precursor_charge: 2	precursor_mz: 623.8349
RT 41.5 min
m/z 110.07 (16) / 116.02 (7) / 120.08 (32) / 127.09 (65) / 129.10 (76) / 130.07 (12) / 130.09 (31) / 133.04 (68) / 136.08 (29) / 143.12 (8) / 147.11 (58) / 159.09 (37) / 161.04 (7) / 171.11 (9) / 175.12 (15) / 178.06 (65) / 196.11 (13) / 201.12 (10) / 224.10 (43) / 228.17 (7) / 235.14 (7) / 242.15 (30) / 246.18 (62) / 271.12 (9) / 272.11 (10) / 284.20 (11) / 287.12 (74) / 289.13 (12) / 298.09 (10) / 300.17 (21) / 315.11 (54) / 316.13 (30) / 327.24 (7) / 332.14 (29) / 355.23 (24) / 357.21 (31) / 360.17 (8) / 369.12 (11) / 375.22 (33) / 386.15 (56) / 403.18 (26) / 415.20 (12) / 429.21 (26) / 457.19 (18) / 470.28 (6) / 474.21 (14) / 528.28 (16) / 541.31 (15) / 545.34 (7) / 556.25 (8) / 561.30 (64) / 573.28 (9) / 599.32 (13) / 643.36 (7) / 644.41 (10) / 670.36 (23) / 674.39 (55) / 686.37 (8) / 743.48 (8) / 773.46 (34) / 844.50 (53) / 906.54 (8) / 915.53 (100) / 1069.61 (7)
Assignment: (+43.01)-C(+57.02)KAAVLWEVK - 98%
Molecular formula: C56H91N15O15S
Calculated mass: 1245.6540 Da
Protein match: All-trans-retinol dehydrogenase [NAD(+)] ADH1B (ADH1B, P00325)
Neutral mass: 1245.655 Da
Fragment annotation: 129.10 -> y1-H2O | 130.09 -> y1-NH3 | 133.04 -> C(cam) immonium | 143.12 -> internal-AV-CO | 147.11 -> y1 | 159.09 -> W immonium | 171.11 -> internal-AV | 228.17 -> y2-H2O | 242.15 -> internal-AAV | 246.18 -> y2 | 284.20 -> internal-AVL | 300.17 -> internal-LW | 315.11 -> b2-NH3 | 316.13 -> internal-WE | 332.14 -> b2 | 355.23 -> internal-AAVL | 357.21 -> y3-H2O | 375.22 -> y3 | 386.15 -> b3-NH3 | 403.18 -> b3 | 415.20 -> internal-WEV | 429.21 -> internal-LWE | 457.19 -> b4-NH3 | 470.28 -> internal-AVLW | 474.21 -> b4 | 528.28 -> internal-VLWE | 556.25 -> b5-NH3 | 561.30 -> y4 | 573.28 -> b5 | 674.39 -> y5 | 686.37 -> b6 | 773.46 -> y6 | 844.50 -> y7 | 915.53 -> y8

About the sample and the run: The sample originates from Homo sapiens. The sample: clinical group: histologically normal; time: adult; material: adrenal gland; extract: SDS-PAGE gel protein fractionation; method: gel fractionation, LTQ Orbitrap Velos; fraction: 09. Proteolytic enzyme: trypsin. Fragmentation used: HCD.